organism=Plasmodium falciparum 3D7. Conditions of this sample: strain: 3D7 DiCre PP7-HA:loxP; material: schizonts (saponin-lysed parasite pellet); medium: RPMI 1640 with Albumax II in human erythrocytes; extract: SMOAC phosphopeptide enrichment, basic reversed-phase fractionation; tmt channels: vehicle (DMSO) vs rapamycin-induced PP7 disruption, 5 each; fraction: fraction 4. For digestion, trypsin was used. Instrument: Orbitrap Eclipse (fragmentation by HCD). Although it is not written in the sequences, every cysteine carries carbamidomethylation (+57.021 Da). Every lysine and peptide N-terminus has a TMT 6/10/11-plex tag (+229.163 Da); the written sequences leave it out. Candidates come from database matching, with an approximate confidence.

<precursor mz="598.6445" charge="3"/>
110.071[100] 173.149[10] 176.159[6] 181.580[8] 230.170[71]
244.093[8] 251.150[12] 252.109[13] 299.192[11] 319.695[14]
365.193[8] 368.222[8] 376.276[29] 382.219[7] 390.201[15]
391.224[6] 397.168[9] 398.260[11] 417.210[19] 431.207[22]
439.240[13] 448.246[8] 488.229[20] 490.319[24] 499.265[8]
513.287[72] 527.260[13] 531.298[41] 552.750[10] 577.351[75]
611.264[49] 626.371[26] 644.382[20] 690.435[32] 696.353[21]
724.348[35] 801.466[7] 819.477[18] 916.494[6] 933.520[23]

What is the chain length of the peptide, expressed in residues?
11 residues.

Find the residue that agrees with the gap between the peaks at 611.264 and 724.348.
The match is leucine or isoleucine (L/I): gap 113.084, residue mass 113.084.

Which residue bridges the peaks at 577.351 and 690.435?
A difference of 113.084 is observed; it matches leucine or isoleucine (L/I), residue mass 113.084.

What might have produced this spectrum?
S(ph)VDIHNELSNK
ID confidence: 99%
Competing matches: none

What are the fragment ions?
110.071 imm H | 230.170 tag ion | 244.093 internal NE | 251.150 internal IH | 252.109 internal HN | 365.193 internal IHN | 376.276 y(1) | 382.219 b(5)-H3PO4 2+ | 397.168 b(1) | 398.260 b(2)-H3PO4 | 431.207 b(5) 2+ | 439.240 b(6)-H3PO4 2+ | 488.229 b(6) 2+ | 490.319 y(2) | 513.287 b(3)-H3PO4 | 552.750 b(7) 2+ | 577.351 y(3) | 611.264 b(3) | 626.371 b(4)-H3PO4 | 690.435 y(4) | 696.353 a(4) | 724.348 b(4) | 801.466 y(5)-H2O | 819.477 y(5) | 916.494 y(6)-NH3 | 933.520 y(6)